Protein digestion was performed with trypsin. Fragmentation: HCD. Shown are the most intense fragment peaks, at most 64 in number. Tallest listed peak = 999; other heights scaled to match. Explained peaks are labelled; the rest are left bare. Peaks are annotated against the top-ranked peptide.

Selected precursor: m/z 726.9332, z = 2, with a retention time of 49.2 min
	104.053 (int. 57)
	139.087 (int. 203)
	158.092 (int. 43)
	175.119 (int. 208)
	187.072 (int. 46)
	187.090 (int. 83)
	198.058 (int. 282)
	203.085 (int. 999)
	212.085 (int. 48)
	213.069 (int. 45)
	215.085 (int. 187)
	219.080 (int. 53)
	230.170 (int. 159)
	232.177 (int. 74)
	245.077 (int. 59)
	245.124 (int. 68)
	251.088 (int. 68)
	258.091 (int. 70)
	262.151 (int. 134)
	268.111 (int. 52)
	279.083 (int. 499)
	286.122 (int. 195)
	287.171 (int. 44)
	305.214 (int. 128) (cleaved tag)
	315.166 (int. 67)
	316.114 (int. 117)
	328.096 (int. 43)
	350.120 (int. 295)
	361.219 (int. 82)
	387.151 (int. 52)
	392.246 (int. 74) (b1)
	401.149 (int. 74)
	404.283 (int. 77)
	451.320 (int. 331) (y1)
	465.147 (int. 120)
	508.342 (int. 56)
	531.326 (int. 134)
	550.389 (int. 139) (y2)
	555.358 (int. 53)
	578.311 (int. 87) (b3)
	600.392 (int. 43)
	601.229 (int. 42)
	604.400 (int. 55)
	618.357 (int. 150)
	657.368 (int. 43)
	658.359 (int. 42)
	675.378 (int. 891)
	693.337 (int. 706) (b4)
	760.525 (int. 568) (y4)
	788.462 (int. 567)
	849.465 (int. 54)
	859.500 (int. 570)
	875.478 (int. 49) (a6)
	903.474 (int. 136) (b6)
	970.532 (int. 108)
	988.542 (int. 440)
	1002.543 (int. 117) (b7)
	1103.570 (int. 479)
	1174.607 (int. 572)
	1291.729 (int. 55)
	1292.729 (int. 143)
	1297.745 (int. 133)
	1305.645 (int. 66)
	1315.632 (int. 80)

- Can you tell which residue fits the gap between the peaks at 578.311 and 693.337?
  Gap of 115.026 observed, consistent with residue mass 115.027 for aspartate (D).

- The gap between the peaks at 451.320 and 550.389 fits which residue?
  Here the gap is 99.069, a match for valine (V) with its residue mass of 99.068.

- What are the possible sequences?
  [TMTpro]-SGEDPLVK[TMTpro] - 98%

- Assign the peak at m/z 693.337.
  m/z 693.337: b4, the first 4 residues (SGED), charge 1+.

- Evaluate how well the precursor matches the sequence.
  theoretical_mz=726.9313; error=+2.6 ppm.

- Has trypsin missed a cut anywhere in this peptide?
  Count: 0.